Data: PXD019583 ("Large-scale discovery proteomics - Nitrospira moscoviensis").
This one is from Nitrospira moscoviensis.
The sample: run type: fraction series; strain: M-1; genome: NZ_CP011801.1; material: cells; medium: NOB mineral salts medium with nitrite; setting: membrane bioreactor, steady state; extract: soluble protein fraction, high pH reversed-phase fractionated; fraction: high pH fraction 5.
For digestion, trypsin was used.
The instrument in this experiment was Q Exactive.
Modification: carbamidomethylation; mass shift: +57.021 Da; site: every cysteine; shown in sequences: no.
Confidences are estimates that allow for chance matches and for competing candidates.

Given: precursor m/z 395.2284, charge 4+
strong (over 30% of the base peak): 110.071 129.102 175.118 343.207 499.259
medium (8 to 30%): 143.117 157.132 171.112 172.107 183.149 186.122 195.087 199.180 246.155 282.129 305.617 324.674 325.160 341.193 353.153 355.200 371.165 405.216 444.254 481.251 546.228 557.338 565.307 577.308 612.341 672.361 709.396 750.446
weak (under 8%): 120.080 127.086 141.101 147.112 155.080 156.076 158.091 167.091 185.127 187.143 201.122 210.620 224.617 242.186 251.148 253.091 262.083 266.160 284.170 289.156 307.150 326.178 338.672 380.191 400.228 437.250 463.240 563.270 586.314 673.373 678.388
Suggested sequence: VALKGPTTTPIGTGHK
Probability correct: 90%
Elemental formula: C70H120N20O21
Theoretical neutral mass: 1576.8937 Da
Backbone bonds with an ion: 7 of 15
Peak assignments:
- 110.071: H immonium
- 129.102: y1-H2O
- 143.117: a2
- 147.112: y1
- 167.091: y5^3+
- 171.112: b2
- 266.160: y2-H2O
- 284.170: y2
- 341.193: y3
- 353.153: internal GTGH
- 355.200: y7^2+
- 481.251: y5-H2O
- 499.259: y5
- 612.341: y6
- 709.396: y7
- 750.446: b8-H2O
Probable second peptide in the scan: M[Oxidation]NLHDLTPAR (3+), giving y1 175.118, y2 246.155, b2 262.083, y3 343.207, y4 444.254, y5 557.338, y6 672.361